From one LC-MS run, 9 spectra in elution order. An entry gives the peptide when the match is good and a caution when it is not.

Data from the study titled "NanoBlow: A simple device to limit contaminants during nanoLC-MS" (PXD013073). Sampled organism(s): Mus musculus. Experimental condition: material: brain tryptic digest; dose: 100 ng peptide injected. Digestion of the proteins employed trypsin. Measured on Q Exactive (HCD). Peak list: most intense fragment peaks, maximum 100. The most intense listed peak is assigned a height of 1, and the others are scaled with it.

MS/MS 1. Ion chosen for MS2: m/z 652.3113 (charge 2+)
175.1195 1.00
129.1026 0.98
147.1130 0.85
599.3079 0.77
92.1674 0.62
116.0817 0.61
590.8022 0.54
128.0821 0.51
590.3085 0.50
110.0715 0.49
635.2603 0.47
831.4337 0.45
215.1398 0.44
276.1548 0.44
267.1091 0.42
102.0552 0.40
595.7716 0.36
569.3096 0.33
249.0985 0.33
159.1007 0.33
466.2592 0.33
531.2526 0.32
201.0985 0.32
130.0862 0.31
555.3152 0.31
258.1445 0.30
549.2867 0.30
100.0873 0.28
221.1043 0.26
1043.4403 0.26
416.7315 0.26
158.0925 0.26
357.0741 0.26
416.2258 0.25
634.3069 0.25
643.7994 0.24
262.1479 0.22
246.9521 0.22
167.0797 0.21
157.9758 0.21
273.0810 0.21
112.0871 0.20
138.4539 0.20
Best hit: unidentified
Precursor neutral mass: 1302.608 Da

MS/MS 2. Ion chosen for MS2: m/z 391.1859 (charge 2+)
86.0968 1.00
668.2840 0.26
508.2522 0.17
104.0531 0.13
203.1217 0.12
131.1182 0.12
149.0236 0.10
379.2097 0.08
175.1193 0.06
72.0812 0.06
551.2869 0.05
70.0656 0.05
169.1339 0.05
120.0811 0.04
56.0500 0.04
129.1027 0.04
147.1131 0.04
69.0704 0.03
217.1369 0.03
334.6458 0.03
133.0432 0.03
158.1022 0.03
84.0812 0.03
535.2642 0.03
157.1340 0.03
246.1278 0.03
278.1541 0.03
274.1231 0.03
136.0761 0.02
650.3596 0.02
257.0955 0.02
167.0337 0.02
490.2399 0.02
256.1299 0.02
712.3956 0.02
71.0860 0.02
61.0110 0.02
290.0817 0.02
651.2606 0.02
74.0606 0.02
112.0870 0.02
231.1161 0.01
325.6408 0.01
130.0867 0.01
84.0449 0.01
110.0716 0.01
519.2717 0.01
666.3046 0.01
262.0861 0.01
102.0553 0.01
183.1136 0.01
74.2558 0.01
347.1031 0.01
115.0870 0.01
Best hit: no confident match
Precursor neutral mass: 780.357 Da

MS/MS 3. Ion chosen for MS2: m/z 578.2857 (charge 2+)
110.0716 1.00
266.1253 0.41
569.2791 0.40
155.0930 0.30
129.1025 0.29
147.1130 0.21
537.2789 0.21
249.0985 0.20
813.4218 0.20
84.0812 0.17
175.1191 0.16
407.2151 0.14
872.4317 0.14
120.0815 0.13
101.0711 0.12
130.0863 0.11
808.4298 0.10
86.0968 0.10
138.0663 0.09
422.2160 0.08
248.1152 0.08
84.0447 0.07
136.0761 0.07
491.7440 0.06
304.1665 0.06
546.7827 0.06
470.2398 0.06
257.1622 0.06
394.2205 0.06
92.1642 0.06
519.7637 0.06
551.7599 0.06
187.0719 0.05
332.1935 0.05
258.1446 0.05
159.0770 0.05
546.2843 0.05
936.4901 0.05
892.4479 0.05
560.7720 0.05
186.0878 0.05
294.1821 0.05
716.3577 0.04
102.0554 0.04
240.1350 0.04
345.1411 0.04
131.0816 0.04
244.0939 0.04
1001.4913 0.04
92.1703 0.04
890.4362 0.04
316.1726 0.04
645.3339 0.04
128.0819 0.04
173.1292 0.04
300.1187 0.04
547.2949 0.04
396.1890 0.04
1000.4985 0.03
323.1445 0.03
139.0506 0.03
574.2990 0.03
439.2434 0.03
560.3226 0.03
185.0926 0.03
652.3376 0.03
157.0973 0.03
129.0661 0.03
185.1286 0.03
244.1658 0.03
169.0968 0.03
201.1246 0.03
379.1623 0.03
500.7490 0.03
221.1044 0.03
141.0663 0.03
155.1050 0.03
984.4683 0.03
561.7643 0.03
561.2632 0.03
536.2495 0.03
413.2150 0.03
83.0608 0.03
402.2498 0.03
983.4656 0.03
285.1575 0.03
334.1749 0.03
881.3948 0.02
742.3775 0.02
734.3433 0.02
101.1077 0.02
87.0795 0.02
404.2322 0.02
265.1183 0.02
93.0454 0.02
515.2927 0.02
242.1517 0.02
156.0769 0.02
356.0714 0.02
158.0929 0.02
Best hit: not identified
Precursor neutral mass: 1154.557 Da

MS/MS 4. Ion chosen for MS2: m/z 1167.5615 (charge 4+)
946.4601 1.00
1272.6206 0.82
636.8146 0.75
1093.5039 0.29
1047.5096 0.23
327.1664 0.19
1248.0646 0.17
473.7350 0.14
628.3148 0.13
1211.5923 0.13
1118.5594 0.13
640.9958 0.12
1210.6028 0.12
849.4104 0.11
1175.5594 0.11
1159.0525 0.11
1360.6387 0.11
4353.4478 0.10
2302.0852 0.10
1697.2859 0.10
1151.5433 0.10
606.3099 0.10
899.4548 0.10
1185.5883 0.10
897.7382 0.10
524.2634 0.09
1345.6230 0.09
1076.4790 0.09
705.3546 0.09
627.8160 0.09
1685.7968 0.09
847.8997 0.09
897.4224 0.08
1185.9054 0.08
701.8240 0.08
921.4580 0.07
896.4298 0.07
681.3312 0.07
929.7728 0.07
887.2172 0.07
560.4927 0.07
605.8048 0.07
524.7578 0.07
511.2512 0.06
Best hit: no peptide assigned
Precursor neutral mass: 4666.217 Da

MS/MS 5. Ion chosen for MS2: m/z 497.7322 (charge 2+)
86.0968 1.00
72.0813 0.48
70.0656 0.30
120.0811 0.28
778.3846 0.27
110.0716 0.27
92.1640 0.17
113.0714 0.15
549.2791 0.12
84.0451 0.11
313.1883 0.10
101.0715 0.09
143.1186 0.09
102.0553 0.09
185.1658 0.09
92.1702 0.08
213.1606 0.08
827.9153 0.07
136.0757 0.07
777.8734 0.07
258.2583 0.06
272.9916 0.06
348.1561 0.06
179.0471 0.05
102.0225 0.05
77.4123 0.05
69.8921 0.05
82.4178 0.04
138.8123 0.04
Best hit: no reliable match
Precursor neutral mass: 993.450 Da

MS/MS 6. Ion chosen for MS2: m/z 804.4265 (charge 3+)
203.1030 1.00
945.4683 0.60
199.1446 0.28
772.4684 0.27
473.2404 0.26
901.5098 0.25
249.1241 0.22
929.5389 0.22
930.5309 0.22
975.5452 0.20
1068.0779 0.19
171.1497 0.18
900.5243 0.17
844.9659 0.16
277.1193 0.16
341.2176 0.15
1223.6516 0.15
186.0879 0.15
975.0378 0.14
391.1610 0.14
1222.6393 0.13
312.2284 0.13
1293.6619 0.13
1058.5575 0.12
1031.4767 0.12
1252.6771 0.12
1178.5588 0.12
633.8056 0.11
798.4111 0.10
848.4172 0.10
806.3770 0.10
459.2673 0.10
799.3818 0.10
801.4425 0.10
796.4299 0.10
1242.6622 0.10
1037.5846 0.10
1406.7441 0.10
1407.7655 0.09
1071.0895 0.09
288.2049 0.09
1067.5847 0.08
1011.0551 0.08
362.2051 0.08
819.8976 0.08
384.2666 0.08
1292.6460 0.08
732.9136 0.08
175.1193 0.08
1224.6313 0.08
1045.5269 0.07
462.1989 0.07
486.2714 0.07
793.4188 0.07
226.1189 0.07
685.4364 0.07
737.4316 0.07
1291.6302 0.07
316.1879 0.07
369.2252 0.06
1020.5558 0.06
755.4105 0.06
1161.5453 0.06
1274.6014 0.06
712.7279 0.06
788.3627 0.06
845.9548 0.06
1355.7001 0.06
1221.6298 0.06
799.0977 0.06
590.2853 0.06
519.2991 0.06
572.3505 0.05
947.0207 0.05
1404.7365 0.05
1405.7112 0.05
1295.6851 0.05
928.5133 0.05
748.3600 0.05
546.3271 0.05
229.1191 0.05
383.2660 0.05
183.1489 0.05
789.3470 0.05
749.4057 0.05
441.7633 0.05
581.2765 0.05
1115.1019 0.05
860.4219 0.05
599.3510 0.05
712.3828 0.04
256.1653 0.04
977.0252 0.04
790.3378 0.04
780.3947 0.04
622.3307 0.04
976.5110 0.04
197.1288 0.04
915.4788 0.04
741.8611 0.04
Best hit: FENAFLSHVISQHQSLLGNIR picked at isotope +1
Probability: 0.90
Lower-ranked matches: none close
Calculated monoisotopic mass: 2409.2553 Da | Cleavages seen: 17 of 20 | Precursor neutral mass: 2410.258 Da (M+1 peak) | Stretches of unproven order: F1-E2, S11-Q12, G18-N19
Interpreted peaks: 175.1193: y1 | 249.1241: a2 | 277.1193: b2 | 288.2049: y2 | 391.1610: b3 | 441.7633: y8-H2O 2+ | 459.2673: y4 | 462.1989: b4 | 519.2991: y9 2+ | 572.3505: y5 | 685.4364: y6 | 732.9136: y13 2+ | 772.4684: y7 | 798.4111: prec-NH3 3+ | 801.4425: y14 2+ | 819.8976: b14 2+ | 844.9659: y15 2+ | 900.5243: y8 | 901.5098: y16 2+ | 975.0378: y17 2+ | 975.5452: y17 2+ iso1 | 976.5110: b17 2+ | 1020.5558: y9-NH3 | 1037.5846: y9 | 1045.5269: b9 | 1058.5575: y19-H2O 2+ | 1067.5847: y19 2+ | 1068.0779: y19 2+ iso1 | 1252.6771: y11 | 1355.7001: b12-H2O

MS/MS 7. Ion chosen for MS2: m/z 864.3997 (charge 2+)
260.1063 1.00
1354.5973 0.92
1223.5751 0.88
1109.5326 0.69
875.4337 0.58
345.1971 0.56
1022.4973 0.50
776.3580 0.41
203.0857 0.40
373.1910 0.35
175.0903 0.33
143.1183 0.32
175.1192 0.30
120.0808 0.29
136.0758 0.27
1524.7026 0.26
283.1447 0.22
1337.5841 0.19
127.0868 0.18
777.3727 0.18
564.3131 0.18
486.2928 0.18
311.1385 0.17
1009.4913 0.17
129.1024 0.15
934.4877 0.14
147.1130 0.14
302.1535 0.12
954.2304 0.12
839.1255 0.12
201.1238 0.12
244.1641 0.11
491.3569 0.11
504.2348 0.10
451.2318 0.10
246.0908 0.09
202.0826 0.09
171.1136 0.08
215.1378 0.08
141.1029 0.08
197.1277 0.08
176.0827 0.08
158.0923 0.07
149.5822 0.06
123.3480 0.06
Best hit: not identified
Precursor neutral mass: 1726.785 Da

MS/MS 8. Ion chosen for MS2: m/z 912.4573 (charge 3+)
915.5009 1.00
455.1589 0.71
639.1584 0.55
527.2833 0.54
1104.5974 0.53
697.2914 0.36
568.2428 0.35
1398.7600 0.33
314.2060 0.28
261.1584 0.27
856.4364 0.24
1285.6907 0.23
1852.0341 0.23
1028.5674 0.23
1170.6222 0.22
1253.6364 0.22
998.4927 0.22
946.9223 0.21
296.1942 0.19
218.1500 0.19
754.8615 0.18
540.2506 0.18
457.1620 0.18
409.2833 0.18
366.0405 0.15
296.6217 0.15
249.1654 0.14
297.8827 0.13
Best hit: [-17.0265]-QPMDLENPVSSVASQTLVLDTPPDAK
Probability: 0.60
Lower-ranked matches: none close
Precursor neutral mass: 2734.350 Da
Interpreted peaks: 218.1500: y2 | 296.1942: internal-TLV-H2O | 314.2060: internal-TLV | 455.1589: b4 | 527.2833: y5 | 540.2506: a5 | 568.2428: b5 | 697.2914: b6 | 856.4364: y8

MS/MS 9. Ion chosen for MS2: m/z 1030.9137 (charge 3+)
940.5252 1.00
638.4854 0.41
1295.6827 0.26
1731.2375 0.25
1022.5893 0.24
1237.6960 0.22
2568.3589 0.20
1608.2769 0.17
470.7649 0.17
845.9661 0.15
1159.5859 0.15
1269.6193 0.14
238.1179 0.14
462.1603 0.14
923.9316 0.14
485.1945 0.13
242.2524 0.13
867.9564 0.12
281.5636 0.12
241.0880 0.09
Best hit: no reliable match
Precursor neutral mass: 3089.719 Da